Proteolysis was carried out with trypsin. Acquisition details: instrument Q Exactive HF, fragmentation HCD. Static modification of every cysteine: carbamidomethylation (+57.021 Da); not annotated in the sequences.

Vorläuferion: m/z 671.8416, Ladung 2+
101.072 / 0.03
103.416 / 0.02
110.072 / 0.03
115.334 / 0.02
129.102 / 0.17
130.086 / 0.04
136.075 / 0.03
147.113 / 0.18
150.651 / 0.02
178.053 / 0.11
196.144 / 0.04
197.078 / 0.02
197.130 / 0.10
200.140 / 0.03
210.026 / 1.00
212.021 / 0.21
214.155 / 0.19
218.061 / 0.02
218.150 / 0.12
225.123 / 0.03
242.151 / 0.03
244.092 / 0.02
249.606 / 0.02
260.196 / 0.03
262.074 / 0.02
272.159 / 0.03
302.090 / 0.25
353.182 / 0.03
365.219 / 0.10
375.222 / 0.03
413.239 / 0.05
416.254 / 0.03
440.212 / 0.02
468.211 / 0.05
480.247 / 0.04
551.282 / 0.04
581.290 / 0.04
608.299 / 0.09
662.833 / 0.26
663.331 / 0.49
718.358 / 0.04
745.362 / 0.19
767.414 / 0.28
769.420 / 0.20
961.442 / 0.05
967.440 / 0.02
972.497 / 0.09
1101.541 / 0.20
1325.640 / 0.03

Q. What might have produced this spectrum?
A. QIENLHQDFAK
Reliability: almost certain, 99%
Also possible: n/a

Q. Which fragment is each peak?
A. 101.072: a1 | 110.072: H immonium | 129.102: y1-H2O | 130.086: y1-NH3 | 147.113: y1 | 200.140: y2-H2O | 214.155: a2 | 218.150: y2 | 225.123: b2-NH3 | 242.151: b2 | 244.092: int(EN) | 353.182: b3-H2O | 365.219: y3 | 468.211: b4-NH3 | 480.247: y4 | 581.290: b5-NH3 | 608.299: y5 | 662.833: precursor-H2O^2 | 663.331: precursor-NH3^2 | 718.358: b6-NH3 | 745.362: y6 | 961.442: b8-NH3 | 972.497: y8 | 1101.541: y9